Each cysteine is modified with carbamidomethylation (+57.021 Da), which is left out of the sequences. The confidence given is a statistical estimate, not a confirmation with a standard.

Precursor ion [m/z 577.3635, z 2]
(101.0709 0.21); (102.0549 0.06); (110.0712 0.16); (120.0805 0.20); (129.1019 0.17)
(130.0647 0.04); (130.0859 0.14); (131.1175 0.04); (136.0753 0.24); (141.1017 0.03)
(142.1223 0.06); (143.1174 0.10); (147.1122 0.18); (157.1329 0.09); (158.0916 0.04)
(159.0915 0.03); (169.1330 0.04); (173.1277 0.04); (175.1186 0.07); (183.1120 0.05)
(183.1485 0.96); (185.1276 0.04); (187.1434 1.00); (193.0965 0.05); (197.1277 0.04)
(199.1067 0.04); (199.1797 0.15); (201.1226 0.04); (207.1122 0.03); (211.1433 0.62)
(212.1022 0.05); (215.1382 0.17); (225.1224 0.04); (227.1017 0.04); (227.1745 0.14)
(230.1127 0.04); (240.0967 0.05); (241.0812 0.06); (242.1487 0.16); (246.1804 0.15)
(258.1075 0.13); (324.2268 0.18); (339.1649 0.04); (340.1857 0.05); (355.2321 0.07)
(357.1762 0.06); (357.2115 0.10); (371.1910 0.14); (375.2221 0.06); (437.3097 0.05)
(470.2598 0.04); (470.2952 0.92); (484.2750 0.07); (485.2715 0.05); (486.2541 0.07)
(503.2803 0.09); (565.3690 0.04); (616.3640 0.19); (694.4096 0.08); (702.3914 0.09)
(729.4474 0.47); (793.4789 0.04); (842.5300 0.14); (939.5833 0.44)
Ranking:
#1 TLPIILQEVK [99%]
Error: +0.6 ppm
Explained intensity: 81%
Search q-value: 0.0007
Protein match: Bm3597 (Bm3597, A0A1S0T0F1)
Stretches of unproven order: T1-L2
Matched peaks: 101.0709 = Imm-Q, 102.0549 = Imm-E, 129.1019 = y1-H2O, 130.0859 = y1-NH3, 147.1122 = y1, 183.1485 = internal-LP-CO, 187.1434 = a2, 197.1277 = b2-H2O, 199.1797 = internal-II-CO, 211.1433 = internal-LP, 215.1382 = b2, 227.1745 = internal-II, 230.1127 = internal-QE-CO, 240.0967 = internal-QE-H2O, 242.1487 = internal-LQ, 246.1804 = y2, 258.1075 = internal-QE, 324.2268 = internal-LPI, 339.1649 = internal-QEV-H2O, 355.2321 = internal-ILQ, 357.1762 = internal-QEV, 357.2115 = y3-H2O, 371.1910 = internal-LQE, 375.2221 = y3, 437.3097 = internal-LPII, 470.2598 = internal-LQEV, 470.2952 = y8++, 484.2750 = internal-ILQE, 485.2715 = y4-H2O, 486.2541 = y4-NH3, 503.2803 = y4, 565.3690 = internal-PIILQ, 616.3640 = y5, 694.4096 = internal-PIILQE, 729.4474 = y6, 842.5300 = y7, 939.5833 = y8

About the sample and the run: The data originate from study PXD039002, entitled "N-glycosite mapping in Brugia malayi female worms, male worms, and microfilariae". Sample origin: Brugia malayi. Sample conditions: material: microfilariae; time: microfilariae; treatment: PNGase F deglycosylation in 18O water; extract: total tryptic peptides (no enrichment). The proteins underwent trypsin digestion. The spectra come from Q Exactive, and fragmentation was by HCD.